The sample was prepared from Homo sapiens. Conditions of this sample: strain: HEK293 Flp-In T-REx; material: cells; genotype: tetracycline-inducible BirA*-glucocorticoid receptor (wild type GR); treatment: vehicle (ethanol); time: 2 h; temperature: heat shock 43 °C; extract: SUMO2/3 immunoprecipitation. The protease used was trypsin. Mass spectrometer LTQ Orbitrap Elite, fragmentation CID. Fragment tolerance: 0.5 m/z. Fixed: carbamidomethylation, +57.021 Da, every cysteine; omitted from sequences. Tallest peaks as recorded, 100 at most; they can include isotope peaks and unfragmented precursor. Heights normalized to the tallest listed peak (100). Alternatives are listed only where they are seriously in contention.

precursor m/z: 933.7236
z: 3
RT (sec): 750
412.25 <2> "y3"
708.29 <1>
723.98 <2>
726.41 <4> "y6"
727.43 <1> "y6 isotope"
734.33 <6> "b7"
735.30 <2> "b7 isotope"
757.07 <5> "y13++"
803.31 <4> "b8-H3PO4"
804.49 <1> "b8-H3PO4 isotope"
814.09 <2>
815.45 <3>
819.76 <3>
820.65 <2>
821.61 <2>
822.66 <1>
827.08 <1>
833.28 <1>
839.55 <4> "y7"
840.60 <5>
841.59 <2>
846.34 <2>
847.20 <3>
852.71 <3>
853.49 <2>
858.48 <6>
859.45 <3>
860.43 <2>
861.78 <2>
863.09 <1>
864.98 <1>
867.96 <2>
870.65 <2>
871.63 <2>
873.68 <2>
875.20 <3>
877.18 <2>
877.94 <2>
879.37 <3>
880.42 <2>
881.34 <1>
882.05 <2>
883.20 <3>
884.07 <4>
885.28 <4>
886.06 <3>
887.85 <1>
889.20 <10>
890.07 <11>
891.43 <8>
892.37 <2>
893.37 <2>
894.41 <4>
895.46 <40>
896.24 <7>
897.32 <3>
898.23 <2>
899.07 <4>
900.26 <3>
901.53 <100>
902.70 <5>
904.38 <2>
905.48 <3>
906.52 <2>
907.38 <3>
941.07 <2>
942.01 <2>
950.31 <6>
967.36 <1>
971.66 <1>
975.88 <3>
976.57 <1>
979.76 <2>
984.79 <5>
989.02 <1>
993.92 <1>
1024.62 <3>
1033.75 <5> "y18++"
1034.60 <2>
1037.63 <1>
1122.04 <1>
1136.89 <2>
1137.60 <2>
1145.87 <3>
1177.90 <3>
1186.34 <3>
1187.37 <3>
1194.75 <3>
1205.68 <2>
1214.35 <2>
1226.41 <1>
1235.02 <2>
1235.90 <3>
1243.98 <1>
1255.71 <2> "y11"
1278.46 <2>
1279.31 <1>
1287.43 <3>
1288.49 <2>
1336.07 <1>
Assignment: KSDGACDS[Phospho]PSSDKENSSQIAQDHQK - 70% or KSDGACDSPS[Phospho]SDKENSSQIAQDHQK - 15% or KSDGACDSPSS[Phospho]DKENSSQIAQDHQK - 10%
Neutral mass: 2798.149 Da